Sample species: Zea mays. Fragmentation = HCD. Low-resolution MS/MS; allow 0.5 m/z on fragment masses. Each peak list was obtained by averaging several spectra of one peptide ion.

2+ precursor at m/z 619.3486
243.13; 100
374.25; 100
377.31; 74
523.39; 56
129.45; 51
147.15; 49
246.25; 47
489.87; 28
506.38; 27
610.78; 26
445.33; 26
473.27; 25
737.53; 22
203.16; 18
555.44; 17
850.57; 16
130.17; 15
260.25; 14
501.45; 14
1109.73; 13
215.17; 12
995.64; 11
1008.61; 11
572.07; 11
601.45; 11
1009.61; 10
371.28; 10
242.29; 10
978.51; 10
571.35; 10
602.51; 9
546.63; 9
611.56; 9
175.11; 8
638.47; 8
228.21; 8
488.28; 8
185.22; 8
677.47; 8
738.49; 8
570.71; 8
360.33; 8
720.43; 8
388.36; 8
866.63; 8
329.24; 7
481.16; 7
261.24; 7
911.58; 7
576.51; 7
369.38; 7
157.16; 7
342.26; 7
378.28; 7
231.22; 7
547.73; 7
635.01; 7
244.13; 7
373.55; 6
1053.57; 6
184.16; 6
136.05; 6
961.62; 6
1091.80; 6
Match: KNEEHVIQIK
Est. probability: 99%
Alternative assignments: none in contention
Mods: none
Elemental formula: C54H92N16O17
Calculated monoisotopic mass: 1236.6826 Da
Intensity explained: 36%
Bonds covered: 9 of 9
Labelled peaks:
| m/z | ion |
|---|---|
| 147.15 | y(1) |
| 260.25 | y(2) |
| 388.36 | y(3) |
| 501.45 | y(4) |
| 737.53 | y(6) |
| 866.63 | y(7) |
| 995.64 | y(8) |
| 1109.73 | y(9) |
| 555.44 | y(9)^2 |
| 243.13 | b(2) |
| 638.47 | b(5) |
| 850.57 | b(7) |
| 978.51 | b(8) |
| 130.17 | y(1)-17 |
| 242.29 | y(2)-18 |
| 371.28 | y(3)-17 |
| 720.43 | b(6)-17 |
| 961.62 | b(8)-17 |
| 215.17 | a(2) |
| 473.27 | a(4) |
| 546.63 | b(9)^2 or y(9)-18^2 |
| 738.49 | y(6) iso1 |